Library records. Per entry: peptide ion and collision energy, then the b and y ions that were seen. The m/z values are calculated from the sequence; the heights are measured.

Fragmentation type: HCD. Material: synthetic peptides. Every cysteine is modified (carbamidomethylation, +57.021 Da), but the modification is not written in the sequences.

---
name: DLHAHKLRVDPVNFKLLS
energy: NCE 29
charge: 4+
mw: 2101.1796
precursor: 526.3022
m_z: [106.050, 110.071, 219.134, 229.118, 287.640, 304.194, 351.688, 357.545, 361.216, 366.177, 395.888, 410.750, 428.239, 437.214, 459.276, 460.313, 461.261, 486.280, 499.276, 516.790, 535.815, 574.273, 579.677, 590.997, 593.328, 607.381, 625.363, 628.692, 641.854, 666.386, 691.389, 721.424, 748.410, 821.944, 885.992, 917.545]
intensity: [170, 70, 50, 20, 20, 20, 30, 30, 20, 80, 999, 20, 639, 40, 50, 100, 100, 40, 100, 30, 30, 20, 20, 20, 400, 150, 80, 160, 739, 90, 190, 330, 110, 80, 40, 60]
assignment: ["y1", "H immonium", "y2", "b2", "b5^2", "y5^2", "b6^2", "b9^3", "y6^2", "b3", "b10^3", "y7^2", "b11^3", "b4", "y8^2", "y4", "b12^3", "b8^2", "b13^3", "y9^2", "b9^2", "b5", "y15^3", "b15^3", "b10^2", "y5", "y16^3", "b16^3", "b11^2", "b17^3", "b12^2", "y6", "b13^2", "b14^2", "b15^2", "y8"]

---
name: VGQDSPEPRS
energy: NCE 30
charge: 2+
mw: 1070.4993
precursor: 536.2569
m_z: [106.050, 157.097, 285.156, 293.153, 359.204, 400.183, 458.212, 486.723, 487.215, 488.246, 585.299, 672.331, 787.358, 915.417, 972.438]
intensity: [200, 130, 170, 110, 579, 220, 90, 40, 120, 40, 999, 609, 749, 100, 370]
assignment: ["y1", "b2", "b3", "y5^2", "y3", "b4", "y8^2", "y9^2", "b5", "y4", "y5", "y6", "y7", "y8", "y9"]

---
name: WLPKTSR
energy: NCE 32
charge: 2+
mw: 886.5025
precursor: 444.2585
m_z: [175.119, 246.150, 294.677, 300.171, 351.219, 363.199, 491.294, 588.346, 701.430]
intensity: [30, 10, 470, 70, 50, 110, 70, 999, 30]
assignment: ["y1", "y4^2", "y5^2", "b2", "y6^2", "y3", "y4", "y5", "y6"]

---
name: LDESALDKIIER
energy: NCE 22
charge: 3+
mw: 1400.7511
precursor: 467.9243
m_z: [175.119, 209.126, 229.118, 265.668, 304.162, 329.716, 358.161, 387.229, 417.246, 443.771, 445.193, 479.290, 516.230, 522.806, 530.330, 587.327, 629.314, 644.841, 658.425, 773.452, 872.436]
intensity: [30, 20, 250, 20, 50, 40, 20, 20, 80, 20, 60, 60, 50, 180, 280, 819, 60, 999, 70, 70, 10]
assignment: ["y1", "y3^2", "b2", "y4^2", "y2", "y5^2", "b3", "y6^2", "y3", "y7^2", "b4", "y8^2", "b5", "y9^2", "y4", "y10^2", "b6", "y11^2", "y5", "y6", "b8"]

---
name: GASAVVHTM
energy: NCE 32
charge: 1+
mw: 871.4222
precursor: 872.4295
m_z: [216.098, 251.106, 287.135, 386.203, 388.165, 485.272, 487.233, 586.302, 622.331, 723.378]
intensity: [70, 70, 380, 759, 999, 220, 340, 70, 539, 260]
assignment: ["b3", "y2", "b4", "b5", "y3", "b6", "y4", "y5", "b7", "b8"]

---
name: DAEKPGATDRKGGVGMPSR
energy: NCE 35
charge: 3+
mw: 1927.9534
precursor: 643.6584
m_z: [175.119, 187.071, 316.114, 359.204, 522.790, 630.828, 666.346, 694.857, 743.383, 760.377, 807.431, 871.952, 888.472]
intensity: [50, 80, 20, 10, 70, 20, 20, 90, 999, 20, 50, 20, 10]
assignment: ["y1", "b2", "b3", "y3", "y10^2", "y12^2", "y13^2", "y14^2", "y15^2", "y8", "y16^2", "y17^2", "y9"]

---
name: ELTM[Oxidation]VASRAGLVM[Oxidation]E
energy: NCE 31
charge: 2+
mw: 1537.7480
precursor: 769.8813
m_z: [243.134, 295.096, 344.182, 394.164, 491.217, 507.248, 516.761, 524.776, 564.270, 590.285, 635.307, 648.818, 791.408, 878.440, 904.456, 949.477, 975.493, 1032.514, 1048.546, 1145.598, 1195.581, 1244.667, 1296.629]
intensity: [120, 999, 70, 290, 80, 40, 90, 30, 70, 60, 50, 70, 140, 330, 120, 839, 100, 120, 380, 260, 110, 290, 60]
assignment: ["b2", "y2", "b3", "y3", "b4", "y4", "b10^2", "y10^2", "y5", "b5", "y6", "y12^2", "y7", "y8", "b8", "y9", "b9", "b10", "y10", "b11", "y11", "b12", "y12"]

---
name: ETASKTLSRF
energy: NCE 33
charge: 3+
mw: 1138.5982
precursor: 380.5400
m_z: [166.086, 322.187, 376.227, 409.219, 419.743, 455.261, 522.303, 623.351, 751.446, 838.478]
intensity: [210, 50, 110, 579, 80, 110, 440, 999, 80, 70]
assignment: ["y1", "y2", "y6^2", "y3", "y7^2", "y8^2", "y4", "y5", "y6", "y7"]

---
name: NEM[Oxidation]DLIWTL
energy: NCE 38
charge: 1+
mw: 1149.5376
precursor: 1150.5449
m_z: [233.150, 244.093, 391.128, 506.155, 619.239, 732.323]
intensity: [20, 500, 330, 999, 140, 20]
assignment: ["y2", "b2", "b3", "b4", "b5", "b6"]